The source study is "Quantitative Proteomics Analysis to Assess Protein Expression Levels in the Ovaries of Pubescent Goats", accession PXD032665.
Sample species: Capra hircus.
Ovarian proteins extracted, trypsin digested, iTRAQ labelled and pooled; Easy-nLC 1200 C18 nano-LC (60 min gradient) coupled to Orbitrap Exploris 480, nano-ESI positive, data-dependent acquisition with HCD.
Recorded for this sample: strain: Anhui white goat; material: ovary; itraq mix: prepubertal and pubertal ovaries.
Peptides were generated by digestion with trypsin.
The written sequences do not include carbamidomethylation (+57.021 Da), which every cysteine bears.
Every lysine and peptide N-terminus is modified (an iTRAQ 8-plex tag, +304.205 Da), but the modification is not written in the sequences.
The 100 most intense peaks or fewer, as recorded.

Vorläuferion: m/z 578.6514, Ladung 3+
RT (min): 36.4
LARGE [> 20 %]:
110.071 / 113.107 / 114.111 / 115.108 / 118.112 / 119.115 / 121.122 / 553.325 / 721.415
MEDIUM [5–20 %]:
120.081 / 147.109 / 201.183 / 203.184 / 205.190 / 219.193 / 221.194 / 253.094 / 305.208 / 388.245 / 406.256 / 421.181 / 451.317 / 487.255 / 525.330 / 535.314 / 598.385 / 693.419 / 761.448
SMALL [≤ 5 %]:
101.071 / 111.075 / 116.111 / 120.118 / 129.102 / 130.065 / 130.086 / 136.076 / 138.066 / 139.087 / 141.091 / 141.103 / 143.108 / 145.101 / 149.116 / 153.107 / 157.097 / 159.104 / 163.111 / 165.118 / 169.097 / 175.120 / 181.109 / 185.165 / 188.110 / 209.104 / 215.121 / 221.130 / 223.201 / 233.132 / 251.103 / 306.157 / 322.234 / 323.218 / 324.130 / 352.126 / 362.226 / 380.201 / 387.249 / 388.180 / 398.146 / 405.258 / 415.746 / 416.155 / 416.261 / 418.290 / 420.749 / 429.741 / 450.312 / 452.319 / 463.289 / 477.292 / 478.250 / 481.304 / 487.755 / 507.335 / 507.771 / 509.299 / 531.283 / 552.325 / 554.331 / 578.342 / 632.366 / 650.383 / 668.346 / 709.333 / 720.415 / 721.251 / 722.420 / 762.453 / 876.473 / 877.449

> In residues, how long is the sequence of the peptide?
It has 9 residues.

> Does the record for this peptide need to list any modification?
No reportable modification.

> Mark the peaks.
y1+ +K = 451.317; y2+ +F = 598.385; y3+ +Y = 761.448; y4+ +D = 876.473; b1+ +T = 406.256; b2+ +F = 553.325; b3+ +P = 650.383; b4+ +A = 721.415; b5++ +H = 429.741; b6++ +D = 487.255; b2-H2O+ = 535.314; b3-H2O+ = 632.366; b6-H2O++ = 478.250; a2+ = 525.330; a4+ = 693.419; PA-CO internal = 141.103; PA internal = 169.097; AH-CO internal = 181.109; AH internal = 209.104; HD internal = 253.094; PAH internal = 306.157; AHD internal = 324.130; HDY internal = 416.155; PAHD internal = 421.181; imm H = 110.071; imm Y = 136.076; tag reporter = 113.107; tag reporter = 114.111; tag reporter = 115.108; tag reporter = 116.111; tag reporter = 118.112; tag reporter = 119.115; tag reporter = 120.118; tag reporter = 121.122; imm H 13C = 111.075; y1+ 13C = 452.319; b6++ 13C = 487.755; b2+ 13C = 554.331; b4+ 13C = 722.420; y3+ 13C = 762.453

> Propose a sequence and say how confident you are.
TFPAHDYFK (0.99)

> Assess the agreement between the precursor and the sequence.
The calculated m/z comes out at 578.6539, for an error of -4.3 ppm.